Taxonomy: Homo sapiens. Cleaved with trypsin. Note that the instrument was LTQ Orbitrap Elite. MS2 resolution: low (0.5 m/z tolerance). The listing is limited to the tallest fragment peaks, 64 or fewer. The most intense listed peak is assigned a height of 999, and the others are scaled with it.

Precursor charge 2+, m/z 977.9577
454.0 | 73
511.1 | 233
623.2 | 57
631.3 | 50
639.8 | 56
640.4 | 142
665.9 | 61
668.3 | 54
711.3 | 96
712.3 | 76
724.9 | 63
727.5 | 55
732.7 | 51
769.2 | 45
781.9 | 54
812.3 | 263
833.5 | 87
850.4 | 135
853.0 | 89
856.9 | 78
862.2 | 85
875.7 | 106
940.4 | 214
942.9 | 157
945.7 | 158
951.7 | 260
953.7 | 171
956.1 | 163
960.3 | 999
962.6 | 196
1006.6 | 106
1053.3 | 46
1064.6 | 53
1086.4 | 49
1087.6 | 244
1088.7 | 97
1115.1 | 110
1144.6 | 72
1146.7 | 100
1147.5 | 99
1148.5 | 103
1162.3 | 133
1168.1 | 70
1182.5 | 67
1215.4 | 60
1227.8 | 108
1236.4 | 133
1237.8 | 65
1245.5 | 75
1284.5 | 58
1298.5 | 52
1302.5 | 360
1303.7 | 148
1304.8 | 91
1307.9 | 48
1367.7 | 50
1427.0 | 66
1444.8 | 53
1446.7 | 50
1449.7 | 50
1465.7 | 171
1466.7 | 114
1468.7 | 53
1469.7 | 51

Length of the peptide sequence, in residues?
17 residues long.

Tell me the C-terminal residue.
That is arginine (R).

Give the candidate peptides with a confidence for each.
{"STSTLYSQFQTAESENR(+6)": "confident"}

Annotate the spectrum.
* 1302.5 = y11
* 812.3 = y7
* 1087.6 = y9
* 511.1 = y4
* 940.4 = y8
* 1465.7 = y12
* 640.4 = y5
* 850.4 = b8-H2O
* 1466.7 = y12 13C
* 1088.7 = y9 13C
* 711.3 = y6
* 1215.4 = y10
* 1284.5 = y11-H2O
* 623.2 = y5-NH3
* 1444.8 = b13
* 1298.5 = b12-NH3

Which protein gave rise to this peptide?
Myotubularin-related protein 5 (SBF1, O95248), residues 1747 to 1763.

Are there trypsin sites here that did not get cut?
Count: 0.

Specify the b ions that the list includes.
b13.